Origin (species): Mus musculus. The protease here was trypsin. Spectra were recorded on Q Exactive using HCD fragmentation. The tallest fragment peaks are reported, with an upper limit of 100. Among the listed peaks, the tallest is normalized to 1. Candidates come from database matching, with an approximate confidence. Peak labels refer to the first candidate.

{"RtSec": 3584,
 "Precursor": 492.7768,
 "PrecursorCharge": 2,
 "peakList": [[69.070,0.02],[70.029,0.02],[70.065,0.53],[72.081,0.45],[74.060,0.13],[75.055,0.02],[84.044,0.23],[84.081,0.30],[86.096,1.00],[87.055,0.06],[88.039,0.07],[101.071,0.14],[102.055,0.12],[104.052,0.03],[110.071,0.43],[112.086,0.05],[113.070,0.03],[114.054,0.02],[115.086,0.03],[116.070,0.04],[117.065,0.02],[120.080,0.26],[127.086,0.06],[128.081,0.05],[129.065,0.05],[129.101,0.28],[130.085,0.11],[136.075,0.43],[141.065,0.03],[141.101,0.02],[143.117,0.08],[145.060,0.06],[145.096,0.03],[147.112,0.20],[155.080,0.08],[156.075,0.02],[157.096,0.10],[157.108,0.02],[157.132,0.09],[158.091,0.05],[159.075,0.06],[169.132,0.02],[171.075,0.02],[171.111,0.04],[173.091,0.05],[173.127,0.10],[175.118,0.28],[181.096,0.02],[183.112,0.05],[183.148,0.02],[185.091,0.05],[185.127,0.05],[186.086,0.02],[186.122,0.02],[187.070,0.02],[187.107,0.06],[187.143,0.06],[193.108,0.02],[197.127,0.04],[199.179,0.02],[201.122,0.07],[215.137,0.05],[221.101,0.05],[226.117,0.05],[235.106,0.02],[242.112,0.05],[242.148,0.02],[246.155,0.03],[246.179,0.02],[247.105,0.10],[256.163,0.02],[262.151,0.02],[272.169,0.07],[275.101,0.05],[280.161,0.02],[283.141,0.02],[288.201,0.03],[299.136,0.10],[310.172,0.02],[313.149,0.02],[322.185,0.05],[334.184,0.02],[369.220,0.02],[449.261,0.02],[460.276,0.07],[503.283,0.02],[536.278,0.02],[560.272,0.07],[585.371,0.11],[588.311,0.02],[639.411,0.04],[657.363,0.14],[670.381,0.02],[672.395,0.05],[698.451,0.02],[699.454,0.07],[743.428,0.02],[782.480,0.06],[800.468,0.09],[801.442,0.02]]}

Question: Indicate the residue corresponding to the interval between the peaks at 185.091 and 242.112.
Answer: The spacing comes out at 57.021. That corresponds to glycine (G), residue mass 57.021.

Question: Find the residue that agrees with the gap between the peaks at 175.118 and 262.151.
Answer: The two peaks differ by 87.033; this matches serine (S), residue mass 87.032.

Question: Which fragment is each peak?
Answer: 175.12 [y(1)] | 262.15 [y(2)] | 585.37 [y(5)] | 672.40 [y(6)] | 743.43 [y(7)] | 800.47 [y(8)] | 449.26 [y(9)++] | 185.09 [b(2)] | 242.11 [b(3)] | 313.15 [b(4)] | 157.11 [y(1)-H2O] | 158.09 [y(1)-NH3] | 157.10 [a(2)] | 226.12 [int. PGA] | 70.07 [immonium P] | 86.10 [immonium L/I] | 112.09 [immonium R-NH3]

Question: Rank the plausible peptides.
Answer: SPGASPLLSR, 99%

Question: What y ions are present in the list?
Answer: y1, y2, y5, y6, y7, y8 and y9.

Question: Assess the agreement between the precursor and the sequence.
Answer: The calculated m/z equals 492.7773; accordingly, the error equals -1.0 ppm.

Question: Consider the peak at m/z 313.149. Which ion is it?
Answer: Assignment for m/z 313.149: b(4), i.e. the first 4 residues (SPGA), charge 1+.

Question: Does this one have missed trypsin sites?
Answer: None.